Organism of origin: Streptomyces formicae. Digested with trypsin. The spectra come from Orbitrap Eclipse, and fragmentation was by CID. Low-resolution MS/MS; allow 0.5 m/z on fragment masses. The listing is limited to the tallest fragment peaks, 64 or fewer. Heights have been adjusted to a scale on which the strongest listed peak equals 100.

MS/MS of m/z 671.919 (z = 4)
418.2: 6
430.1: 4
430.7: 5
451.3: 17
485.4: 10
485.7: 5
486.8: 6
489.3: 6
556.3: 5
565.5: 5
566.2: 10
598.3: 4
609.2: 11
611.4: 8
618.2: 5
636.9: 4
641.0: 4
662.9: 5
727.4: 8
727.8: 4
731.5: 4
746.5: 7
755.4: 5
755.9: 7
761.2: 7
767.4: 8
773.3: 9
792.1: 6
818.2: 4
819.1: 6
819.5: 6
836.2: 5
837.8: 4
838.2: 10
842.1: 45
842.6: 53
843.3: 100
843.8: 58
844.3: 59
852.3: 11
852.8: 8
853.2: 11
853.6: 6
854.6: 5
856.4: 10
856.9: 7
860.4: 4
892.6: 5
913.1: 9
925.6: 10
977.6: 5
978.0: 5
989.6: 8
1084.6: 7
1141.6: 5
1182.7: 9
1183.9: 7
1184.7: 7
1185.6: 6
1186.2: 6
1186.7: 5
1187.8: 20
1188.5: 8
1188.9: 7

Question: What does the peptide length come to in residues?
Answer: 15 residues in total.

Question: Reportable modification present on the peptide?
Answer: Yes. What should be reported: a TMTpro tag on the N-terminus, a TMTpro tag on K11 and a TMTpro tag on K12.

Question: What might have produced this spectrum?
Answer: (+304.21)-VLTIEELEGFK(+304.21)K(+304.21)PIR [98%]

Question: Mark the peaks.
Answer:
| m/z | ion |
|---|---|
| 727.4 | y7²⁺ |
| 485.4 | y7³⁺ |
| 792.1 | y8²⁺ |
| 566.2 | y9³⁺ |
| 913.1 | y10²⁺ |
| 609.2 | y10³⁺ |
| 977.6 | y11²⁺ |
| 731.5 | b4 |
| 989.6 | b6 |
| 842.6 | b5-H2O |
| 925.6 | b11-H2O²⁺ |
| 489.3 | a2 |

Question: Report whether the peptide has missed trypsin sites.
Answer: The number of missed sites is 1: after K11.

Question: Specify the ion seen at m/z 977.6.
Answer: The ion observed at m/z 977.6 is y11²⁺. It represents the last 11 residues (EELEGFKKPIR), charge 2+.